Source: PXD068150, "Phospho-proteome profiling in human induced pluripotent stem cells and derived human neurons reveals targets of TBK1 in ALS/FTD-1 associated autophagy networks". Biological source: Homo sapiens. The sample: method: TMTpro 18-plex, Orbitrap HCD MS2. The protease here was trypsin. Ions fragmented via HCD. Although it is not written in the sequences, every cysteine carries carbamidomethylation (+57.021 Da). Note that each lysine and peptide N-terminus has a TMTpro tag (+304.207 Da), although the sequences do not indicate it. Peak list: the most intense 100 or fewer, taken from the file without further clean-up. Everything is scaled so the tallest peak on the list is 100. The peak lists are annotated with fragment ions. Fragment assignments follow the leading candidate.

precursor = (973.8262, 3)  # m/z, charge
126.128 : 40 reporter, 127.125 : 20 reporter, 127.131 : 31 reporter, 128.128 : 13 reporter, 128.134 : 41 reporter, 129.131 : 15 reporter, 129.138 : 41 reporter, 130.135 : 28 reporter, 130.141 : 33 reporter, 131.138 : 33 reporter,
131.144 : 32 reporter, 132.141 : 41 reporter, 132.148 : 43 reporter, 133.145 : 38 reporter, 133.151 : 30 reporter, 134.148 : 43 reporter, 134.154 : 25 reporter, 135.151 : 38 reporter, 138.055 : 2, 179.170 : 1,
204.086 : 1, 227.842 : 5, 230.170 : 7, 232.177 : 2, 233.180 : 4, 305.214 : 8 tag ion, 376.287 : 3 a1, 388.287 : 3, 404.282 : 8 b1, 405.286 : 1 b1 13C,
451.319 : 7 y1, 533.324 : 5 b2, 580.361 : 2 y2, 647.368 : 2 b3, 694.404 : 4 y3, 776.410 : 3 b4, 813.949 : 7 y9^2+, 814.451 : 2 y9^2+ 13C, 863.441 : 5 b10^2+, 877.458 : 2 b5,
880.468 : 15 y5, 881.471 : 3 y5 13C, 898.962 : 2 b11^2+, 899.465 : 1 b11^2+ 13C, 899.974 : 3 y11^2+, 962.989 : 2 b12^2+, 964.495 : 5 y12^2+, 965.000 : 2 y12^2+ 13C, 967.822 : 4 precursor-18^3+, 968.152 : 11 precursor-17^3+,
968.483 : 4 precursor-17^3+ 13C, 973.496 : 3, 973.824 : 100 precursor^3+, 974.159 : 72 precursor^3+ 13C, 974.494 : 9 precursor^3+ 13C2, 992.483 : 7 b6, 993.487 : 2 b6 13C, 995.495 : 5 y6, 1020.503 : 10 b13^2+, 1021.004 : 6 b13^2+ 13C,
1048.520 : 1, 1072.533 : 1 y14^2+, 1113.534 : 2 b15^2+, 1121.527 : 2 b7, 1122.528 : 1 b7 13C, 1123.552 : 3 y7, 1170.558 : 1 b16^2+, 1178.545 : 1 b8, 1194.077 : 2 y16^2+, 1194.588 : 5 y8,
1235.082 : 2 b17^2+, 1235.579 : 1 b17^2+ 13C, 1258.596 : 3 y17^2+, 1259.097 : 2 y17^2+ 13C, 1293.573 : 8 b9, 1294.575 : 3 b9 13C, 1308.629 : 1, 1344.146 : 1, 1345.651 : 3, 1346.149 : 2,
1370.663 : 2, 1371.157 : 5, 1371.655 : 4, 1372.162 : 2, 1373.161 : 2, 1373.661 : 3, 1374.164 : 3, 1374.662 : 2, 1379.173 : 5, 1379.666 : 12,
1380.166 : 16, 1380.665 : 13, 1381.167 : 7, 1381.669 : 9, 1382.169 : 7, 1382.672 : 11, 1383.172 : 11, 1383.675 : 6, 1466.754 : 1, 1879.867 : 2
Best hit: VENETDEGDKAQDGENEK [near certain]
Mods: only the fixed ones
Elemental formula: C102[13C]21H198N26[15N]6O48
Precursor mass error: +0.2 ppm
Share of listed intensity explained: 86%
Bond coverage: 16 of 17
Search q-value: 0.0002
Organism: Homo sapiens
Measured neutral mass: 2918.457 Da
Order not shown by the fragments: G14-E15